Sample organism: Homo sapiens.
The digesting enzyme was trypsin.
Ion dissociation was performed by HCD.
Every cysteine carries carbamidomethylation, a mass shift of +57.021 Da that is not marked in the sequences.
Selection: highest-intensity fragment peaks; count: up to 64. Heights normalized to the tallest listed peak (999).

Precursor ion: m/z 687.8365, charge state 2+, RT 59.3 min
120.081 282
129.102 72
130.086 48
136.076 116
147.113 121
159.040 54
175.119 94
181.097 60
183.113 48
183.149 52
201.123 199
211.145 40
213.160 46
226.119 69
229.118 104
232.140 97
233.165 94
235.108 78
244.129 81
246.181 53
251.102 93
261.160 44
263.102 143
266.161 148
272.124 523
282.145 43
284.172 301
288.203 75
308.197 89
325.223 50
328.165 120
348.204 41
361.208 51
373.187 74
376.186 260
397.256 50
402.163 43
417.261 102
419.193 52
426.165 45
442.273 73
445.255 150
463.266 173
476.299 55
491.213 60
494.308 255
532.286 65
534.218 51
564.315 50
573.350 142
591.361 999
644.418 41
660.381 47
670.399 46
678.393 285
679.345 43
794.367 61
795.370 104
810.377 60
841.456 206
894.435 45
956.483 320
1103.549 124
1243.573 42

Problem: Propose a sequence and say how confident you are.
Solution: (carb)-DLFDYSPPLHK
Certainty: high

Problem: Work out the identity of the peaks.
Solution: y1 +K at 147.113, y2 +H at 284.172, y3 +L at 397.256, y4 +P at 494.308, y5 +P at 591.361, y6 +S at 678.393, y7 +Y at 841.456, y8 +D at 956.483, y9 +F at 1103.549, b1 +(carb)-D at 159.040, b2 +L at 272.124, b3 +F at 419.193, b4 +D at 534.218, y1-H2O at 129.102, y1-NH3 at 130.086, y2-H2O at 266.161, y4-H2O at 476.299, y6-H2O at 660.381, a2 at 244.129, PL-CO internal at 183.149, PL internal at 211.145, LF-CO internal at 233.165, FD-CO internal at 235.108, YS internal at 251.102, LF internal at 261.160, FD internal at 263.102, SPP internal at 282.145, PPL internal at 308.197, PLH internal at 348.204, LFD internal at 376.186, FDY internal at 426.165, PPLH internal at 445.255, Imm-F at 120.081, Imm-Y at 136.076

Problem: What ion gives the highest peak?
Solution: At m/z 591.361 the ion is y5, which denotes the last 5 residues (PPLHK), charge 1+.

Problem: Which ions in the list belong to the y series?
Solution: y1, y2, y3, y4, y5, y6, y7, y8 and y9.

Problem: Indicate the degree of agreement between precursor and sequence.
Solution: Expected m/z 687.8381; deviation -2.3 ppm.